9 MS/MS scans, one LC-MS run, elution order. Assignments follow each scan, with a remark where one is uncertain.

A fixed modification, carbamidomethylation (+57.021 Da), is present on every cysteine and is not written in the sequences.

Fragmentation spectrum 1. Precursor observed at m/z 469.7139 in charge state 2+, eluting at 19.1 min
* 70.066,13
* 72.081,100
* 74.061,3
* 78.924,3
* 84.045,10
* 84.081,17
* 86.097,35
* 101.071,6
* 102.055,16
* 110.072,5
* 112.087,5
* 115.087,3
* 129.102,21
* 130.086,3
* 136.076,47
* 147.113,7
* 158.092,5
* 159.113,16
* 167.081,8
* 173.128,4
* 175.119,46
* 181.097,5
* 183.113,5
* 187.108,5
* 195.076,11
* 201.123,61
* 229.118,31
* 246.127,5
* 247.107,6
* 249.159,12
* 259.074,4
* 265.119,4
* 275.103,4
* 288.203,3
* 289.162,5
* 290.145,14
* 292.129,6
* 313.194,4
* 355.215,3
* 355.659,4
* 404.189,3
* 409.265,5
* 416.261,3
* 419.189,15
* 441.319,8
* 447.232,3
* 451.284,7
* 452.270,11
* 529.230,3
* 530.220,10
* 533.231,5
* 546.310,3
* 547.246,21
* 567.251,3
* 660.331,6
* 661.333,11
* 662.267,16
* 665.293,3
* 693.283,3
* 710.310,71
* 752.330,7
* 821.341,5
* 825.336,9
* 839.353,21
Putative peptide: VEYQEDR
How sure: 99%
Precursor mass error: -0.9 ppm | Matched intensity: 61% | Taxon: Mus musculus
Peak identities: 175.119 [y1], 290.145 [y2], 419.189 [y3], 547.246 [y4], 710.310 [y5], 355.659 [y5(2+)], 839.353 [y6], 229.118 [b2], 158.092 [y1-NH3], 530.220 [y4-NH3], 265.119 [y4-H2O(2+)], 693.283 [y5-NH3], 821.341 [y6-H2O], 201.123 [a2], 292.129 [int(YQ)], 72.081 [imm V], 84.045 [imm E-H2O], 101.071 [imm Q], 102.055 [imm E], 112.087 [imm R-NH3], 136.076 [imm Y]

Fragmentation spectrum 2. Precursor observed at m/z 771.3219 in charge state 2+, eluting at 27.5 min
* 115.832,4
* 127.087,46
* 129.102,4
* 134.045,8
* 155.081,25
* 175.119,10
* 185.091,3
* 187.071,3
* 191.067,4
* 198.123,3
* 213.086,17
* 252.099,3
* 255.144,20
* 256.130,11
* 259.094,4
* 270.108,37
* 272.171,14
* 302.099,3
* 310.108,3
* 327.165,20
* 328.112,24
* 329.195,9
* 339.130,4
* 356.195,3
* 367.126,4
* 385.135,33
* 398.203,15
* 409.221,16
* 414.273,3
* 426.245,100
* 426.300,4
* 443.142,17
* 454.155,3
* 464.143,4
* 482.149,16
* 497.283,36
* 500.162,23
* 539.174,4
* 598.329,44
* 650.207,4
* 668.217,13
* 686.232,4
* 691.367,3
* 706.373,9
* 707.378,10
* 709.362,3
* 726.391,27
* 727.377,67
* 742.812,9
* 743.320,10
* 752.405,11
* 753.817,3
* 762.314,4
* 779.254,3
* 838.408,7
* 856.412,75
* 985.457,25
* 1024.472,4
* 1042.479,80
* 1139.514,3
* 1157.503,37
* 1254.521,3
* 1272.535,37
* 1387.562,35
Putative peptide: GPDDDGEEETAPGPR
How sure: 99%
Precursor mass error: +1.0 ppm | Matched intensity: 87% | Taxon: Mus musculus
Peak identities: 175.119 [y1], 272.171 [y2], 329.195 [y3], 426.245 [y4], 497.283 [y5], 598.329 [y6], 727.377 [y7], 856.412 [y8], 985.457 [y9], 1042.479 [y10], 1157.503 [y11], 1272.535 [y12], 1387.562 [y13], 742.812 [y14(2+)], 155.081 [b2], 270.108 [b3], 385.135 [b4], 500.162 [b5], 686.232 [b7], 255.144 [y2-NH3], 409.221 [y4-NH3], 709.362 [y7-H2O], 838.408 [y8-H2O], 1024.472 [y10-H2O], 1254.521 [y12-H2O], 252.099 [b3-H2O], 367.126 [b4-H2O], 482.149 [b5-H2O], 539.174 [b6-H2O], 668.217 [b7-H2O], 127.087 [a2], 762.314 [parent-H2O(2+)], 185.091 [int(PD-CO)], 187.071 [int(GE)], 213.086 [int(PD)], 259.094 [int(EE)], 302.099 [int(DGE)], 327.165 [int(TAPG)], 328.112 [int(PDD)], 443.142 [int(PDDD)], 743.320 [y14(2+) iso1]

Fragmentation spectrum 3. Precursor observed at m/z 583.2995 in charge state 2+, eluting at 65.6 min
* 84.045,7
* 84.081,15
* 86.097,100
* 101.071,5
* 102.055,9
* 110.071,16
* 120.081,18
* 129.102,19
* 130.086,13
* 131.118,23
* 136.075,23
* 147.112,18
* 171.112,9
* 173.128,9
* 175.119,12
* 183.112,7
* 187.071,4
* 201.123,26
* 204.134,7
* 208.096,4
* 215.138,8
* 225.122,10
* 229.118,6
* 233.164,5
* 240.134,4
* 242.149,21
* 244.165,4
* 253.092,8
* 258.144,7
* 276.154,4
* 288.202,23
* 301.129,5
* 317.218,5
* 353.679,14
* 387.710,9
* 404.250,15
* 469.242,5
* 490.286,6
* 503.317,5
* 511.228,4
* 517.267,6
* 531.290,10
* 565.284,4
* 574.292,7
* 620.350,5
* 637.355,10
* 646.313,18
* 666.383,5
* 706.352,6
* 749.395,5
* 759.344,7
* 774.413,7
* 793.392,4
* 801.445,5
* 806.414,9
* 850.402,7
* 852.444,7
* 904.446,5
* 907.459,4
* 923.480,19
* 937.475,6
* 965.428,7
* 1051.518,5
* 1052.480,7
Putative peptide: EVYHFTLEK
How sure: 99%
Precursor mass error: +2.5 ppm | Matched intensity: 52% | Taxon: Mus musculus
Peak identities: 147.112 [y1], 276.154 [y2], 490.286 [y4], 637.355 [y5], 774.413 [y6], 387.710 [y6(2+)], 937.475 [y7], 469.242 [y7(2+)], 229.118 [b2], 129.102 [y1-H2O], 130.086 [y1-NH3], 258.144 [y2-H2O], 511.228 [b4-H2O], 759.344 [b6-H2O], 102.055 [a1], 201.123 [a2], 574.292 [parent-H2O(2+)], 215.138 [int(TL)], 301.129 [int(YH)], 84.045 [imm E-H2O], 84.081 [imm K-NH3], 86.097 [imm L/I], 110.071 [imm H], 120.081 [imm F], 136.075 [imm Y]

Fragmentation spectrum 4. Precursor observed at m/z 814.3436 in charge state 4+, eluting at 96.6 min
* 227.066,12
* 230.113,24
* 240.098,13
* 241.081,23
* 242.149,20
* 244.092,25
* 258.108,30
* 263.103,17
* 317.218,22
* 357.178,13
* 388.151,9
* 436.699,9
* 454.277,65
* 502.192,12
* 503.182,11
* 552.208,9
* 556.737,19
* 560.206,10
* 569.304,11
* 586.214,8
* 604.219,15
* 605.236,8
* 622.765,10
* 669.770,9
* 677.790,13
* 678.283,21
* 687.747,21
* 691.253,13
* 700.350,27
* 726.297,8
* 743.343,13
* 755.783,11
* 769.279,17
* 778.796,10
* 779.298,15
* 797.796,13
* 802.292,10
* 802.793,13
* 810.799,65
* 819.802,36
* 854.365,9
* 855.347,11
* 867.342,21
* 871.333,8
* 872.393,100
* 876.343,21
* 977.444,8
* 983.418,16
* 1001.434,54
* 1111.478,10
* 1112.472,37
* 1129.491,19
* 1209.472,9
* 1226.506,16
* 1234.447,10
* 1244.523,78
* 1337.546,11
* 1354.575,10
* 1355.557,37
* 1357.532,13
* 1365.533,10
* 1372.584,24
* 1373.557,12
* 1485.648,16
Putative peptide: QEFDTM(+15.99)EDHAGDYTLLQDQEGDMDHGLK
How sure: 90%
Precursor mass error: +0.0 ppm | Matched intensity: 73% | Taxon: Mus musculus
Peak identities: 317.218 [y3], 454.277 [y4], 569.304 [y5], 700.350 [y6], 872.393 [y8], 436.699 [y8(2+)], 1001.434 [y9], 1129.491 [y10], 1244.523 [y11], 622.765 [y11(2+)], 1372.584 [y12], 1485.648 [y13], 743.343 [y13(2+)], 258.108 [b2], 983.418 [y9-H2O], 1111.478 [y10-H2O], 1112.472 [y10-NH3], 556.737 [y10-NH3(2+)], 1226.506 [y11-H2O], 1354.575 [y12-H2O], 1355.557 [y12-NH3], 677.790 [y12-H2O(2+)], 678.283 [y12-NH3(2+)], 240.098 [b2-H2O], 241.081 [b2-NH3], 388.151 [b3-NH3], 502.192 [b4-H2O], 503.182 [b4-NH3], 604.219 [b5-NH3], 687.747 [b12-H2O(2+)], 769.279 [b13-H2O(2+)], 819.802 [b14-H2O(2+)], 876.343 [b15-H2O(2+)], 230.113 [a2], 242.149 [int(LQ)], 244.092 [int(QD)], 263.103 [int(FD)], 357.178 [int(LQD)]

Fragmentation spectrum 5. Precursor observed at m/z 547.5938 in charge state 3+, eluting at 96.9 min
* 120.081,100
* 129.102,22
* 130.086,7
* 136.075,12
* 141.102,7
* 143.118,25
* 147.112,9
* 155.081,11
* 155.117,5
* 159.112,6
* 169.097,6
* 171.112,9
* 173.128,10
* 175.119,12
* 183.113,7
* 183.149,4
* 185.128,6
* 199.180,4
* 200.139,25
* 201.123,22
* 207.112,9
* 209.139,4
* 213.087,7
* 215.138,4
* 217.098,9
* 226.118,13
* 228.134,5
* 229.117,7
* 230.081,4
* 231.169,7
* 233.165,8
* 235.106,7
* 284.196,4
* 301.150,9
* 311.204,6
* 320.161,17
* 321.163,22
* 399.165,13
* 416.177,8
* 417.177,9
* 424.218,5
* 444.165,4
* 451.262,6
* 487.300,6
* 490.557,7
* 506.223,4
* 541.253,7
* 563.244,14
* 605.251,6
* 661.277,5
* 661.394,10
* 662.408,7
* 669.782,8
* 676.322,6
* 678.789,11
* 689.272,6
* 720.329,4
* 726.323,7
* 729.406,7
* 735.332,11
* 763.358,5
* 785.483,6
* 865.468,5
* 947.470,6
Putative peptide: no reliable match

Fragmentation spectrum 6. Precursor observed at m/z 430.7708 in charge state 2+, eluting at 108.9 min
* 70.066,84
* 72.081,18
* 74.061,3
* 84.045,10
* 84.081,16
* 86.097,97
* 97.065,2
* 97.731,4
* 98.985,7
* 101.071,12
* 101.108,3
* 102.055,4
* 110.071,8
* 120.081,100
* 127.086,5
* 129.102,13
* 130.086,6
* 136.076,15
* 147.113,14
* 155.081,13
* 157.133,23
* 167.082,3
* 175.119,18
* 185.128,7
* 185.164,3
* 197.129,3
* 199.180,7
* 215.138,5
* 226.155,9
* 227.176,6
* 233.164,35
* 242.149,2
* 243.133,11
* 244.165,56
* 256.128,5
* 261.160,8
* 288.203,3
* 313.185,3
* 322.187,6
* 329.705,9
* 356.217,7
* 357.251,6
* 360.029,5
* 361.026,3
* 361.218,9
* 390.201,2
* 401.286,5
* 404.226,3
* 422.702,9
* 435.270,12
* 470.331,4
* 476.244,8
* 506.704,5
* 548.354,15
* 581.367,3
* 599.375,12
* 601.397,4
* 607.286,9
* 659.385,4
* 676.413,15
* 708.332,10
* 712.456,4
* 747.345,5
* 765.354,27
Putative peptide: ALQLLFR
How sure: 85%
Other contenders: another sequence or form (15%)
Precursor mass error: -1.1 ppm | Matched intensity: 38%
Peak identities: 175.119 [y1], 322.187 [y2], 435.270 [y3], 548.354 [y4], 676.413 [y5], 185.128 [b2], 313.185 [b3], 659.385 [y5-NH3], 157.133 [a2], 84.045 [imm Q-NH3], 86.097 [imm L/I], 101.071 [imm Q], 120.081 [imm F]

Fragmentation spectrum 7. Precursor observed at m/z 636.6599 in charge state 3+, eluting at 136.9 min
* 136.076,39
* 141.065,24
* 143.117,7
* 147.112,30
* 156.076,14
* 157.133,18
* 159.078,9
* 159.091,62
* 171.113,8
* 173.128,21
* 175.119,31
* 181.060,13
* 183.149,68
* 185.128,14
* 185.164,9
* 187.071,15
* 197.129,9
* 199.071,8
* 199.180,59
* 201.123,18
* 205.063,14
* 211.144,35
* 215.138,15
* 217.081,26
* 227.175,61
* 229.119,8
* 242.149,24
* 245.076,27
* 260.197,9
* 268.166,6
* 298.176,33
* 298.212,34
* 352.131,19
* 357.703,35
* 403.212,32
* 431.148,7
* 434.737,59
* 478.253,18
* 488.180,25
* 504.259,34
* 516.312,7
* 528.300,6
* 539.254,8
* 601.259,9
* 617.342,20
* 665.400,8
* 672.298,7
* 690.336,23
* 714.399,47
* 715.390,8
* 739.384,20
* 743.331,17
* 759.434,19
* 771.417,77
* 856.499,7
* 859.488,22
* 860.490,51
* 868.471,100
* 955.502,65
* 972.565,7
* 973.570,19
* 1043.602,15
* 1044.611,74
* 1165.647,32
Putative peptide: DEWGLAAPISPGPLTPMR
How sure: 99%
Precursor mass error: -1.7 ppm | Matched intensity: 60% | Taxon: Mus musculus
Peak identities: 175.119 [y1], 403.212 [y3], 504.259 [y4], 617.342 [y5], 714.399 [y6], 357.703 [y6(2+)], 771.417 [y7], 868.471 [y8], 434.737 [y8(2+)], 955.502 [y9], 478.253 [y9(2+)], 1165.647 [y11], 245.076 [b2], 431.148 [b3], 488.180 [b4], 601.259 [b5], 672.298 [b6], 743.331 [b7], 217.081 [a2], 143.117 [int(GL-CO)], 157.133 [int(LA-CO)], 171.113 [int(GL)], 173.128 [int(IS-CO)], 183.149 [int(PI-CO)], 185.128 [int(LA)], 197.129 [int(LT-H2O)], 201.123 [int(IS)], 211.144 [int(PI)], 215.138 [int(LT)], 242.149 [int(GLA)], 268.166 [int(GPL)], 298.176 [int(PIS)], 159.091 [imm W]
Likely interfering peptide: LLAITELLQQK/2 at m/z 635.39, with 147.112 [y1], 227.175 [b2], 298.212 [b3], 516.312 [y4], 859.488 [y7], 972.565 [y8], 1043.602 [y9]

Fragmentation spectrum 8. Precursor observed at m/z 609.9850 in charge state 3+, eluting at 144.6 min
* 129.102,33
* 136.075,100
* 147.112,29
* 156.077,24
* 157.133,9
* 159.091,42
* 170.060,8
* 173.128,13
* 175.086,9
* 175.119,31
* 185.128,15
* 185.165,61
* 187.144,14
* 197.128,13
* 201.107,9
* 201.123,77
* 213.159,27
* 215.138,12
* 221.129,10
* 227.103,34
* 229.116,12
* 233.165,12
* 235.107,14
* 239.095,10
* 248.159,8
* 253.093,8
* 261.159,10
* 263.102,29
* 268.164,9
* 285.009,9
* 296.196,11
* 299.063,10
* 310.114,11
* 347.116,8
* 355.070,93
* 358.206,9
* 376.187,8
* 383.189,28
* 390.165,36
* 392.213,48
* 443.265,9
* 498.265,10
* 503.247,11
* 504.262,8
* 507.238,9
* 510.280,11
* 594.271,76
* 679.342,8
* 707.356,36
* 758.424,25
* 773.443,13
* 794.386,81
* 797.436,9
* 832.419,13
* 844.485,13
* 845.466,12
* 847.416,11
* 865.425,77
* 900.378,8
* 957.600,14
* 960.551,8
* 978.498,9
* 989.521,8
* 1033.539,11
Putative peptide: VLTFPEYIASLSDSGTK
How sure: 99%
Precursor mass error: +1.6 ppm | Matched intensity: 61% | Taxon: Mus musculus
Peak identities: 147.112 [y1], 248.159 [y2], 392.213 [y4], 507.238 [y5], 594.271 [y6], 707.356 [y7], 794.386 [y8], 865.425 [y9], 978.498 [y10], 213.159 [b2], 129.102 [y1-H2O], 847.416 [y9-H2O], 296.196 [b3-H2O], 443.265 [b4-H2O], 832.419 [b7-H2O], 185.165 [a2], 157.133 [int(IA-CO)], 173.128 [int(SL-CO)], 185.128 [int(IA)], 187.144 [int(LT-CO)], 197.128 [int(LT-H2O)], 201.123 [int(SL)], 215.138 [int(LT)], 227.103 [int(PE)], 347.116 [int(SDSG)], 390.165 [int(PEY)], 503.247 [int(PEYI)], 136.075 [imm Y]

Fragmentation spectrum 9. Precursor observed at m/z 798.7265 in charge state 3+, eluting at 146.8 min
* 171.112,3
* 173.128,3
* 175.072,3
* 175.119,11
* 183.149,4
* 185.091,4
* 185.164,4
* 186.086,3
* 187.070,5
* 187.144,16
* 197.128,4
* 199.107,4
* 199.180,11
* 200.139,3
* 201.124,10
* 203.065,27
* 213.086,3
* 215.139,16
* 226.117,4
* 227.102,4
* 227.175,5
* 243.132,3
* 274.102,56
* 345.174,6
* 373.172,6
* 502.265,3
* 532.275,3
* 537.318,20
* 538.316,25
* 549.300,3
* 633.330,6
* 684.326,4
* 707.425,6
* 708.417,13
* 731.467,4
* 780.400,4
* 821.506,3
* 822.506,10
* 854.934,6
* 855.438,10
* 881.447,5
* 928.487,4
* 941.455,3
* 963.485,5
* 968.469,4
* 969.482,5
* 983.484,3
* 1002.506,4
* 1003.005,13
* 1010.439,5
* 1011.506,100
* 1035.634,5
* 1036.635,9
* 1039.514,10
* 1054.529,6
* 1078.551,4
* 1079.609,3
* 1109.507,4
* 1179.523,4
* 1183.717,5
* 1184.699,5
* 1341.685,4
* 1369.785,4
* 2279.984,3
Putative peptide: SDAVPSEVRDWLASTFTQQTR
How sure: 99%
Precursor mass error: -1.5 ppm | Matched intensity: 54% | Taxon: Mus musculus
Peak identities: 175.119 [y1], 532.275 [y4], 633.330 [y5], 780.400 [y6], 881.447 [y7], 968.469 [y8], 1039.514 [y9], 854.934 [y14(2+)], 1011.506 [y17(2+)], 203.065 [b2], 274.102 [b3], 373.172 [b4], 941.455 [b9], 1002.506 [y17-H2O(2+)], 1003.005 [y17-NH3(2+)], 175.072 [a2], 345.174 [a4], 171.112 [int(AV)], 185.091 [int(PS)], 187.070 [int(DA)], 197.128 [int(VP)], 684.326 [int(PSEVRD)], 855.438 [y14(2+) iso1]

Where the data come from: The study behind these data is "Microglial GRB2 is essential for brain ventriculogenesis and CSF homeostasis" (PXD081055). The sample under study is from Mus musculus. The study asks how loss of the adaptor protein GRB2 in microglia affects brain development and cerebrospinal fluid homeostasis. Whole brains from control (Grb2 fl/fl) mice and hydrocephalic mice with microglia-specific Grb2 deletion (Cx3cr1-Cre Grb2 fl/fl) were compared by label-free proteomics. Conditions of this sample: material: whole brain; genotype: wild type (Grb2 fl/fl control). The protease here was trypsin. Fragmentation was carried out by HCD, with Q Exactive Plus as the instrument.